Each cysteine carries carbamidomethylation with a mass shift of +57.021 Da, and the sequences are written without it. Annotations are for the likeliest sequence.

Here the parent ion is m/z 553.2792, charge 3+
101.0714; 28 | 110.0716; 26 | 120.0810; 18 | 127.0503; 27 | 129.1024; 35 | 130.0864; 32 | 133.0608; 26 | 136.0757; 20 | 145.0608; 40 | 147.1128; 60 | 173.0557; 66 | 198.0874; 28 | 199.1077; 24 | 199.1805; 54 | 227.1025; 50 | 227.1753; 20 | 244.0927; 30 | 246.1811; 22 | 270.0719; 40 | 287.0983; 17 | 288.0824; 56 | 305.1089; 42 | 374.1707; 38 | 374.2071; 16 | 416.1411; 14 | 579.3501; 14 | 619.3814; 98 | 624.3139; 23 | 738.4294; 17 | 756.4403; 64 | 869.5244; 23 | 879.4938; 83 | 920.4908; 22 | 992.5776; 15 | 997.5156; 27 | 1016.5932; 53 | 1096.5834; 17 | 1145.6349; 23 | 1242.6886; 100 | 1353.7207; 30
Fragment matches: 101.07 is immonium Q, 110.07 is immonium H, 120.08 is immonium F, 129.10 is y1-H2O, 130.09 is y1-NH3, 136.08 is immonium Y, 145.06 is a2, 147.11 is y1, 173.06 is b2, 199.11 is int. PE-CO, 227.10 is int. PE, 244.09 is int. DQ, 246.18 is y2, 270.07 is b3-H2O, 288.08 is b3, 374.17 is int. PEF, 374.21 is int. PYI, 416.14 is b4, 619.38 is y5, 624.31 is int. PEFIH, 756.44 is y6, 869.52 is y7, 1016.59 is y8, 1145.63 is y9, 1242.69 is y10, 1353.72 is y11-NH3
Peptide call: N(deam)GDQPEFIHPYIVK 0.50 or N(deam)GDQPEFIHPYLVK 0.50

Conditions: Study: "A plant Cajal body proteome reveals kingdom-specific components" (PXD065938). Taxon: Nicotiana benthamiana. Sample conditions: material: leaf; extract: streptavidin-enriched biotinylated proteins; treatment: biotin labelling; method: Q Exactive HF, top7; pooled peak list. Proteins were subjected to digestion with trypsin. Note that fragments of known charge are reported as if singly charged.